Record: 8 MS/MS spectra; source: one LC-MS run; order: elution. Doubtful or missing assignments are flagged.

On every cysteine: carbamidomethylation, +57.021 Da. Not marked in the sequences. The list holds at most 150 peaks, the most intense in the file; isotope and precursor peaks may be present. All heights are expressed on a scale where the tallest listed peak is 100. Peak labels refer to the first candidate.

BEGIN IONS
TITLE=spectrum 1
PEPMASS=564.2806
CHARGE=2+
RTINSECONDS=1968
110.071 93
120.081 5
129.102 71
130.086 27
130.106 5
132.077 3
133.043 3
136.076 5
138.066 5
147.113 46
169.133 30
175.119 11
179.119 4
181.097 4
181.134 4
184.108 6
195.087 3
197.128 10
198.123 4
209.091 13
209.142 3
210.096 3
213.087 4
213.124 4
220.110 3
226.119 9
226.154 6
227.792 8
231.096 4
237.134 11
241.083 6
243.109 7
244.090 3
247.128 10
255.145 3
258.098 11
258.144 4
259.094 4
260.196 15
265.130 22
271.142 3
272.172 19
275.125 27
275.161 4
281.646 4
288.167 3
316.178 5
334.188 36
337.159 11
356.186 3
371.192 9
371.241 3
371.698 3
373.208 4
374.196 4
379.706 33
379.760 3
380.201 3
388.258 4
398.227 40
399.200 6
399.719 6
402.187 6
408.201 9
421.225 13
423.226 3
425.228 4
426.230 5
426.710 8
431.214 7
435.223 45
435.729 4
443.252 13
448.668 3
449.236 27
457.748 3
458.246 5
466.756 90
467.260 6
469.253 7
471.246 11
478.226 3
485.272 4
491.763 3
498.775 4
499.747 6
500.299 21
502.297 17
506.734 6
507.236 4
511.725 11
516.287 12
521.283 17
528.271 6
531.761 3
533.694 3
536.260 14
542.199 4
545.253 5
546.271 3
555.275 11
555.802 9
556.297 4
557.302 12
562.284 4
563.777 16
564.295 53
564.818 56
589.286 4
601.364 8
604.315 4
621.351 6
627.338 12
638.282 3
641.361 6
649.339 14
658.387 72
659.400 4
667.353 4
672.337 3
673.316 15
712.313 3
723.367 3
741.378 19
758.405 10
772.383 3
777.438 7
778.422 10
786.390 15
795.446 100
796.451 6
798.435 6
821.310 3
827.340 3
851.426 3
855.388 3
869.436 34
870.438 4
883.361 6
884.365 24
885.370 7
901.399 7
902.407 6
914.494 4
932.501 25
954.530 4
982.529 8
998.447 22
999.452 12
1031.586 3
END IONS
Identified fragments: 175.12 -> y1, 272.17 -> y2, 557.30 -> y5, 672.34 -> y6, 901.40 -> y8, 998.45 -> y9, 226.15 -> b2, 855.39 -> b8, 255.15 -> y2-NH3, 884.37 -> y8-NH3, 563.78 -> prec 2+, 885.37 -> y8-NH3 13C, 902.41 -> y8 13C, 999.45 -> y9 13C
Likeliest peptide: KPDNDGVEPR isolated at M+1 (tentative, 60%)

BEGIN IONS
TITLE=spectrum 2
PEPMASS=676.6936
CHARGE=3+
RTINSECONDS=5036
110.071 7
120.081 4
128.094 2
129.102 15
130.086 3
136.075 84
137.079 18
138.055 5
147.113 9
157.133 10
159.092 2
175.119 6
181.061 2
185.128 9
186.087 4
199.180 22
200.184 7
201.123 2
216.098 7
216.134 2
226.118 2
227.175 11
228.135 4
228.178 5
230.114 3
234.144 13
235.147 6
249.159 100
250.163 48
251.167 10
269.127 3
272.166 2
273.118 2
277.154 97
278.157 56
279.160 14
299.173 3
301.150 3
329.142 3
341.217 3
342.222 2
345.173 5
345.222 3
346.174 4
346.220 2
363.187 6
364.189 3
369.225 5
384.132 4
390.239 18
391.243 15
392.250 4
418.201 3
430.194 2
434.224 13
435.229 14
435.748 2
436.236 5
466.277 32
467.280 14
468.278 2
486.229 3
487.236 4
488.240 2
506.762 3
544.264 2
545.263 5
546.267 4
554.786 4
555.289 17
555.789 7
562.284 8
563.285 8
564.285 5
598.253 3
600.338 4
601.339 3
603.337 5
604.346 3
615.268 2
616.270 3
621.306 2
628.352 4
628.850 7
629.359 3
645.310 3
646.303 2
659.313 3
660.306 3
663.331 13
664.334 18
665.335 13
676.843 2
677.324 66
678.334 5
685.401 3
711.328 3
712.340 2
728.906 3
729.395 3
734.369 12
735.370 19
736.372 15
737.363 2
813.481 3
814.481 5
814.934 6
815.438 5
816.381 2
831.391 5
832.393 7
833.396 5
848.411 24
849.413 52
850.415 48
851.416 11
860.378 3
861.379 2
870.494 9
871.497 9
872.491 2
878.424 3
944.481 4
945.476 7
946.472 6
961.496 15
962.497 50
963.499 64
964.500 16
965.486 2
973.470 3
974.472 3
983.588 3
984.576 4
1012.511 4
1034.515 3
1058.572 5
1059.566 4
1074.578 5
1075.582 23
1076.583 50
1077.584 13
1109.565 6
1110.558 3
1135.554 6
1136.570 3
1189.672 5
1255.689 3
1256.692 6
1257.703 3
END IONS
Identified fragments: 175.12 -> y1, 369.23 -> y3, 466.28 -> y4, 603.34 -> y5, 813.48 -> y7, 870.49 -> y8, 435.75 -> y8 2+, 983.59 -> y9, 600.34 -> y11 2+, 1256.69 -> y12, 628.85 -> y12 2+, 685.40 -> y13 2+, 728.91 -> y14 2+, 814.93 -> y16 2+, 185.13 -> b2, 272.17 -> b3, 659.31 -> b7, 157.13 -> a2, 110.07 -> H immonium, 467.28 -> y4 13C, 604.35 -> y5 13C, 815.44 -> y16 2+ 13C, 871.50 -> y8 13C, 1257.70 -> y12 13C
Likeliest peptide: LASQGDSIGSQ(deam)LGPIHPPPR (fairly confident, 85%)
Intensity explained: 10%
Bonds covered: 14 of 19
Protein's organism: Mus musculus

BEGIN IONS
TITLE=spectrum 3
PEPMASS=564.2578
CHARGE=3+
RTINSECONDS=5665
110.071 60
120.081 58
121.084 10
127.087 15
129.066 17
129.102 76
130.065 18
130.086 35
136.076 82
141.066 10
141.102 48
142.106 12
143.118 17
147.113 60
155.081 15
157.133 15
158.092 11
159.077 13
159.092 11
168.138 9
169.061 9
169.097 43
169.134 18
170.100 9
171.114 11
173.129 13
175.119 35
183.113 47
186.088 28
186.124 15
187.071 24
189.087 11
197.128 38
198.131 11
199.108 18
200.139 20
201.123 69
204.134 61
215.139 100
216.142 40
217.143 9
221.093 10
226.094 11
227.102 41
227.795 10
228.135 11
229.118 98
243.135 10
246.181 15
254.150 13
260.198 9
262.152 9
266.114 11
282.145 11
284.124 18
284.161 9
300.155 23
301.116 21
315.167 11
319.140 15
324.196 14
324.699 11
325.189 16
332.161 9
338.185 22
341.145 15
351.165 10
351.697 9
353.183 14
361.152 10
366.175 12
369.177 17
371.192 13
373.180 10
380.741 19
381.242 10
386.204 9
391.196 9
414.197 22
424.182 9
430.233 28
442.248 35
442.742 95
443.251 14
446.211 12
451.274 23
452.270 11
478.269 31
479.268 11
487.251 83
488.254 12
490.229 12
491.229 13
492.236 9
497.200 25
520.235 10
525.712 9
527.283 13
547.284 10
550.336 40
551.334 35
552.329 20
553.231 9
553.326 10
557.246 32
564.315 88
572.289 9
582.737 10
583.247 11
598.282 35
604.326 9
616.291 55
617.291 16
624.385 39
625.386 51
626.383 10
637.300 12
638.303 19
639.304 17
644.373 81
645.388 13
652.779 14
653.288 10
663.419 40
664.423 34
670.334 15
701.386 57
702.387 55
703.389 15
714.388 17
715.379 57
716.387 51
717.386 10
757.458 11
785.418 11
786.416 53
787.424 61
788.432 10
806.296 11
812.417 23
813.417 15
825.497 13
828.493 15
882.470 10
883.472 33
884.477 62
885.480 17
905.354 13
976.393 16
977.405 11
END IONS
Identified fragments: 147.11 -> y1, 204.13 -> y2, 430.23 -> y4, 487.25 -> y5, 616.29 -> y6, 582.74 -> y11 2+, 229.12 -> b2, 300.16 -> b3, 414.20 -> b4, 527.28 -> b5, 806.30 -> b7, 905.35 -> b8, 976.39 -> b9, 129.10 -> y1-H2O, 130.09 -> y1-NH3, 186.12 -> y2-H2O, 315.17 -> y3-H2O, 598.28 -> y6-H2O, 282.15 -> b3-H2O, 201.12 -> a2, 386.20 -> a4, 266.11 -> internal-EGP-H2O, 284.12 -> internal-EGP, 301.12 -> internal-DAN, 325.19 -> internal-NIP, 341.15 -> internal-GPEG, 488.25 -> y5 13C, 617.29 -> y6 13C, 977.41 -> b9 13C
Likeliest peptide: LDANIPEVAVEGPEGK plus an iron(III) ion in place of three protons (+52.911 Da), site not determined (fairly confident, 90%)
Protein's organism: Mus musculus

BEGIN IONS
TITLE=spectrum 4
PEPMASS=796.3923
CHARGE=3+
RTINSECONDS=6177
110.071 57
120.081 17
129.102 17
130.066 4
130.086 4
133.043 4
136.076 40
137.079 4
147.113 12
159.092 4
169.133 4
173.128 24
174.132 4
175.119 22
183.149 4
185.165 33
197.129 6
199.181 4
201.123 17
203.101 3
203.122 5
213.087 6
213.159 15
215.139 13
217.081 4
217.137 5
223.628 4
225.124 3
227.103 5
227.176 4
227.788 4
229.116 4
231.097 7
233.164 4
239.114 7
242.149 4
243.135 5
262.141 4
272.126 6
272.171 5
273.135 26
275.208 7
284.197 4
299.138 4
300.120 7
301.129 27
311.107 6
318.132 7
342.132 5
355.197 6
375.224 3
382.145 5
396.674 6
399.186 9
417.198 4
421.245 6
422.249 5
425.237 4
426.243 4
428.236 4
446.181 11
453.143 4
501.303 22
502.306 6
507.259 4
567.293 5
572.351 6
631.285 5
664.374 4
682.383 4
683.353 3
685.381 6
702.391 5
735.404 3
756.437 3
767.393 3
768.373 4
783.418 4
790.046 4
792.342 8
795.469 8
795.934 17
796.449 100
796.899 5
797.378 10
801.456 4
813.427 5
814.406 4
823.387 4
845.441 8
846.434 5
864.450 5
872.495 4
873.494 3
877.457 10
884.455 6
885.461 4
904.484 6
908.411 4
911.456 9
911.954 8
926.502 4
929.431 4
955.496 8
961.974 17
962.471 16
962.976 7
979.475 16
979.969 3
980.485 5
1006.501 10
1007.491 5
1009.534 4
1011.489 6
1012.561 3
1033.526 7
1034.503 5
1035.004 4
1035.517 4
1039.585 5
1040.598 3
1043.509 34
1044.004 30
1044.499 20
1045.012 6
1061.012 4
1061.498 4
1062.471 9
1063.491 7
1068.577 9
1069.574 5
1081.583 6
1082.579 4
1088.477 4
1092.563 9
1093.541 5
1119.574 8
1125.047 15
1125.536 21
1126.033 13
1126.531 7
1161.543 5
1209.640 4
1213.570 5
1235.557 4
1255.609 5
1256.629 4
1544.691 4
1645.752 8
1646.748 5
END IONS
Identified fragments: 147.11 -> y1, 275.21 -> y2, 501.30 -> y4, 664.37 -> y5, 735.40 -> y6, 864.45 -> y7, 979.48 -> y8, 1092.56 -> y9, 1255.61 -> y10, 1544.69 -> y12, 1645.75 -> y13, 823.39 -> y13 2+, 213.16 -> b2, 129.10 -> y1-H2O, 130.09 -> y1-NH3, 242.15 -> y4-H2O 2+, 425.24 -> b4-H2O, 185.17 -> a2, 300.12 -> internal-TES-H2O, 318.13 -> internal-TES, 355.20 -> internal-PEK, 417.20 -> internal-VTES, 453.14 -> internal-CEY, 133.04 -> C(cam) immonium, 136.08 -> Y immonium, 137.08 -> Y immonium 13C, 502.31 -> y4 13C, 980.49 -> y8 13C, 1646.75 -> y13 13C
Likeliest peptide: LVTESVITCEYLDEAYPEKK (confident, 99%)
Intensity explained: 21%
Bonds covered: 12 of 19
Protein's organism: Mus musculus

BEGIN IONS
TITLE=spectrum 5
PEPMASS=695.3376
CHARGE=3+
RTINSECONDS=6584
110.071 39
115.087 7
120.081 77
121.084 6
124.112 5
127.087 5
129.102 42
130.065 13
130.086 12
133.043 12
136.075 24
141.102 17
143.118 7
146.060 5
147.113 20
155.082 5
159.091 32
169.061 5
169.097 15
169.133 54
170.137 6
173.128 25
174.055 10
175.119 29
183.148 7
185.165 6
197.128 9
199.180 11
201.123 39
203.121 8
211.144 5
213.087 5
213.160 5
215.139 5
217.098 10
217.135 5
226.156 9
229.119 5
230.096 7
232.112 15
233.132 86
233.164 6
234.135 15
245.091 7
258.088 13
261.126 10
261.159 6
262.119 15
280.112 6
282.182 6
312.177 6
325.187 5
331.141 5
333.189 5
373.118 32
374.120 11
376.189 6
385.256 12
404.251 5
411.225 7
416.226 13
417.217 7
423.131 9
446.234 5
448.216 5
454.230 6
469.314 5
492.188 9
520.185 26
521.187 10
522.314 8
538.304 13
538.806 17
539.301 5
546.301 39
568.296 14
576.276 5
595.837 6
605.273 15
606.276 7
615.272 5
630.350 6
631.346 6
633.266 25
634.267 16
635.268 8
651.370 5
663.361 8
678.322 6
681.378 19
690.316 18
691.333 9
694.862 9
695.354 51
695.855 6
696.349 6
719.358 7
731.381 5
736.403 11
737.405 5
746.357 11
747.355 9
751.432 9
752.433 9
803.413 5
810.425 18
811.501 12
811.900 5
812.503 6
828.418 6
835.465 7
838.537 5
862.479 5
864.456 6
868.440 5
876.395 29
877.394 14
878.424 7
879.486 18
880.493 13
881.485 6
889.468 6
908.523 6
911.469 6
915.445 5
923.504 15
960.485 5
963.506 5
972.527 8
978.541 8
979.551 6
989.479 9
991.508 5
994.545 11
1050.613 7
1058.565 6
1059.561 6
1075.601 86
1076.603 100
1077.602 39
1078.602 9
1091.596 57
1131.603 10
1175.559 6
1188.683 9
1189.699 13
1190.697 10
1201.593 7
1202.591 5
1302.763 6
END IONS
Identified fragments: 147.11 -> y1, 404.25 -> y4, 736.40 -> y7, 835.47 -> y8, 972.53 -> y9, 1201.59 -> y11, 731.38 -> y13 2+, 911.47 -> y16 2+, 262.12 -> b2, 129.10 -> y1-H2O, 130.09 -> y1-NH3, 245.09 -> b2-NH3, 331.14 -> b3-H2O, 110.07 -> H immonium, 120.08 -> F immonium, 133.04 -> C(cam) immonium, 121.08 -> F immonium 13C, 737.41 -> y7 13C, 1202.59 -> y11 13C
Likeliest peptide: FNSLCFINDHVGFQGSIK isolated at M+1 (fairly confident, 85%)
Intensity explained: 15%
Bonds covered: 8 of 17
Protein's organism: Mus musculus

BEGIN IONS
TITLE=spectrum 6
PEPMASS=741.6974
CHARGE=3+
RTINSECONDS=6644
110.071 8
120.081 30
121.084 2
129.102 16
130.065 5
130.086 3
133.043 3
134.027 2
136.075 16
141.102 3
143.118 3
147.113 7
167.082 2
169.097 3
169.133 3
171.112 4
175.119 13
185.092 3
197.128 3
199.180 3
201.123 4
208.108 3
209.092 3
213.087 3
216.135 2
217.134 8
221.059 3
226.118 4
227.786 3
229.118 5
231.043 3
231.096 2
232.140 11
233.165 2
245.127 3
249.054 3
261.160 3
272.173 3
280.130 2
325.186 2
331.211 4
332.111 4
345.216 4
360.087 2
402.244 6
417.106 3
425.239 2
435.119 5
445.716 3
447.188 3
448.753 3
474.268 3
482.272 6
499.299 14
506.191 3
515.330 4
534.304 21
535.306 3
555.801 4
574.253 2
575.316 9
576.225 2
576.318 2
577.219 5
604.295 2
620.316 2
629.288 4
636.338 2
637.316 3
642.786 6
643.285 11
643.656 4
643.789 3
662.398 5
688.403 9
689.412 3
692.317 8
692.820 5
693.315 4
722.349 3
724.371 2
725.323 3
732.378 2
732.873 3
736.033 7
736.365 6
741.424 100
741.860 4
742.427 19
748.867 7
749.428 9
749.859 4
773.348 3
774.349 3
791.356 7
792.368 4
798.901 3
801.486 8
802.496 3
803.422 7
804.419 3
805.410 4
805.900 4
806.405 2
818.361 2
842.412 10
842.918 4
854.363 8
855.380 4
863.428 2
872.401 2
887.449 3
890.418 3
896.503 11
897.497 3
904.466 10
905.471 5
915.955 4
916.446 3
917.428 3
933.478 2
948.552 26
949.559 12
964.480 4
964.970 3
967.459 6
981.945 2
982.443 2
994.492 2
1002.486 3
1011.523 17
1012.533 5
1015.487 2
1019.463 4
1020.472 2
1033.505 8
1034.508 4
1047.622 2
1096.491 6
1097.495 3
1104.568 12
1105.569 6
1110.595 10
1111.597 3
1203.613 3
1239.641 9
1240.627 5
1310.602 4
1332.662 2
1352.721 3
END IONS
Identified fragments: 175.12 -> y1, 232.14 -> y2, 331.21 -> y3, 402.24 -> y4, 515.33 -> y5, 803.42 -> y7, 904.47 -> y8, 1033.51 -> y9, 1203.61 -> y11, 1332.66 -> y12, 791.36 -> b7, 890.42 -> b8, 1019.46 -> b9, 887.45 -> y8-NH3, 1015.49 -> y9-H2O, 805.41 -> y15-H2O 2+, 805.90 -> y15-NH3 2+, 863.43 -> y16-NH3 2+, 577.22 -> b5-H2O, 773.35 -> b7-H2O, 872.40 -> b8-H2O, 425.24 -> internal-PVVE, 133.04 -> C(cam) immonium, 136.08 -> Y immonium, 774.35 -> b7-H2O 13C, 804.42 -> y7 13C, 806.41 -> y15-NH3 2+ 13C, 905.47 -> y8 13C, 1020.47 -> b9 13C, 1034.51 -> y9 13C
Likeliest peptide: QYSTDPVVEVAETCQLAVGR isolated at M+1 (confident, 99%)
Intensity explained: 17%
Bonds covered: 11 of 19
Protein's organism: Mus musculus

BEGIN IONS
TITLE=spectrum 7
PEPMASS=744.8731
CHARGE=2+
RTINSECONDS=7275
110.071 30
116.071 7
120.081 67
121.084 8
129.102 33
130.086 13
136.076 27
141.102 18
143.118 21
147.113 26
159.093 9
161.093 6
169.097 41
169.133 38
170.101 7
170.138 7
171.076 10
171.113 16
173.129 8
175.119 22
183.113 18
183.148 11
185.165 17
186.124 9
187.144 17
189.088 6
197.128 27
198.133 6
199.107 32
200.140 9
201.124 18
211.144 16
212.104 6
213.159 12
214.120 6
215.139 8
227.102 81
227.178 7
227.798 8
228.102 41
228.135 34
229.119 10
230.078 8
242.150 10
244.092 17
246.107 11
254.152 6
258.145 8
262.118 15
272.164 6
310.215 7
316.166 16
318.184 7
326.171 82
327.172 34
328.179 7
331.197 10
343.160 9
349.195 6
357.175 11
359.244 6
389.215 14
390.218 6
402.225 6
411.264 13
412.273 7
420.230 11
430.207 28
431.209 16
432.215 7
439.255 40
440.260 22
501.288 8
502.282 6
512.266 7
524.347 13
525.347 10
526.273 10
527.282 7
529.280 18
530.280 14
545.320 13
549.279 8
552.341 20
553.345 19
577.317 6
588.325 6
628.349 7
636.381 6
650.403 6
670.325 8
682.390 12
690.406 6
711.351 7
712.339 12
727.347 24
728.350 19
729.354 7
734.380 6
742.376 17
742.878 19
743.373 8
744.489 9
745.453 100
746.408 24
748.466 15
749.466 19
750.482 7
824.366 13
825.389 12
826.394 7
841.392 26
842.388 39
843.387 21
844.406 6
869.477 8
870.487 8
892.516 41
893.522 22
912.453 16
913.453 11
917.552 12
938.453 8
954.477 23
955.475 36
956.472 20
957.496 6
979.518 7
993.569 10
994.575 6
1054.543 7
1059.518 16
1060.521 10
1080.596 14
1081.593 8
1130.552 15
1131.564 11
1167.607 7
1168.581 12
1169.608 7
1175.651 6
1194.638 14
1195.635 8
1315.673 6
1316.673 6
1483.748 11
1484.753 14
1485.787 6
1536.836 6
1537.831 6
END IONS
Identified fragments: 147.11 -> y1, 349.20 -> y3, 420.23 -> y4, 549.28 -> y5, 712.34 -> y6, 912.45 -> y8, 1059.52 -> y9, 1130.55 -> y10, 189.09 -> b2, 246.11 -> b3, 129.10 -> y1-H2O, 130.09 -> y1-NH3, 200.14 -> y2-H2O, 201.12 -> y2-NH3, 171.08 -> b2-H2O, 228.10 -> b3-H2O, 161.09 -> a2, 120.08 -> F immonium, 136.08 -> Y immonium, 121.08 -> F immonium 13C, 913.45 -> y8 13C, 1060.52 -> y9 13C, 1131.56 -> y10 13C
Likeliest peptide: STGLAFSLYQ(deam)AMAK (confident, 98%)
Intensity explained: 17%
Bonds covered: 10 of 13
Protein's organism: Mus musculus

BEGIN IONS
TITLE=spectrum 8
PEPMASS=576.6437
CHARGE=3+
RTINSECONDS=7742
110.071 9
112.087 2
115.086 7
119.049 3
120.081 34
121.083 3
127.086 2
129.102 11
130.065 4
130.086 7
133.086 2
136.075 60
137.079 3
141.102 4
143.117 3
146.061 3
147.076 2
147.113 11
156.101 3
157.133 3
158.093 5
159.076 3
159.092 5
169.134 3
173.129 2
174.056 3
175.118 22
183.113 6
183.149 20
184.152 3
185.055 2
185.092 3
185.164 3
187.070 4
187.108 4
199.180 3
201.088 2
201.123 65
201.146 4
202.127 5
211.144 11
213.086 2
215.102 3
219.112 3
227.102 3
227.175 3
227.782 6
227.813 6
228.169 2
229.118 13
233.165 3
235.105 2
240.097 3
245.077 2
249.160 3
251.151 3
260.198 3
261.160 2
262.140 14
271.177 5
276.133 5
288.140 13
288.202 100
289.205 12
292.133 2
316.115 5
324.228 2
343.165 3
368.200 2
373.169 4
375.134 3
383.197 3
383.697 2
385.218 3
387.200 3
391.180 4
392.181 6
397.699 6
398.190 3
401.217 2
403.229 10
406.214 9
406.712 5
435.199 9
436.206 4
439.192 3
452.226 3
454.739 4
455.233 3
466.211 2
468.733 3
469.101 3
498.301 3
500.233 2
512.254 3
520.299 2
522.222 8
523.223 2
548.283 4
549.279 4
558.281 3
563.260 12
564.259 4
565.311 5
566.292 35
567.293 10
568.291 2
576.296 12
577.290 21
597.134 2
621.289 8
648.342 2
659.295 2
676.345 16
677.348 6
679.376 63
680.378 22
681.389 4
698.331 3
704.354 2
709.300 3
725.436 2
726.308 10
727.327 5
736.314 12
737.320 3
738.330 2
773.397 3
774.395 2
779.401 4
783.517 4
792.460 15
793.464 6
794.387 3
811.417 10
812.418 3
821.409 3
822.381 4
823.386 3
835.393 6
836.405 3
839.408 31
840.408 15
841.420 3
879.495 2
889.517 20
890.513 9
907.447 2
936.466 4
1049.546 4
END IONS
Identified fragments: 175.12 -> y1, 288.20 -> y2, 403.23 -> y3, 566.29 -> y4, 679.38 -> y5, 792.46 -> y6, 889.52 -> y7, 211.14 -> b2, 401.22 -> b3, 548.28 -> b4, 676.35 -> b5, 839.41 -> b6, 936.47 -> b7, 1049.55 -> b8, 158.09 -> y1-NH3, 271.18 -> y2-NH3, 385.22 -> y3-H2O, 822.38 -> b6-NH3, 183.15 -> a2, 811.42 -> a6, 199.18 -> internal-II-CO, 201.12 -> internal-DI-CO, 227.18 -> internal-II, 229.12 -> internal-DI, 276.13 -> internal-FQ, 324.23 -> internal-PII, 392.18 -> internal-IYD, 435.20 -> internal-PW(kyn)F, 466.21 -> internal-W(kyn)FQ, 563.26 -> internal-PW(kyn)FQ, 112.09 -> R-NH3 immonium, 120.08 -> F immonium, 136.08 -> Y immonium, 159.09 -> W immonium, 121.08 -> F immonium 13C, 137.08 -> Y immonium 13C, 184.15 -> a2 13C, 202.13 -> internal-DI-CO 13C, 289.21 -> y2 13C, 436.21 -> internal-PW(kyn)F 13C, 564.26 -> internal-PW(kyn)FQ 13C, 567.29 -> y4 13C, 568.29 -> y4 13C2, 677.35 -> b5 13C, 680.38 -> y5 13C, 793.46 -> y6 13C, 812.42 -> a6 13C, 823.39 -> b6-NH3 13C, 840.41 -> b6 13C, 890.51 -> y7 13C
Likeliest peptide: IPW(kyn)FQYPIIYDIR (fairly confident, 85%)
Intensity explained: 63%
Bonds covered: 11 of 12
Protein's organism: Mus musculus

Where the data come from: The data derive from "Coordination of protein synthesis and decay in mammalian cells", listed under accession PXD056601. Origin (species): Mus musculus. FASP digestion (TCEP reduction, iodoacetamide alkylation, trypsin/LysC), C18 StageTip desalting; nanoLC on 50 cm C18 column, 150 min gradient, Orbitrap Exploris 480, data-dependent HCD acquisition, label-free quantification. Digestion was done with trypsin. The peptide ions were fragmented by HCD; the mass spectrometer was Orbitrap Exploris 480.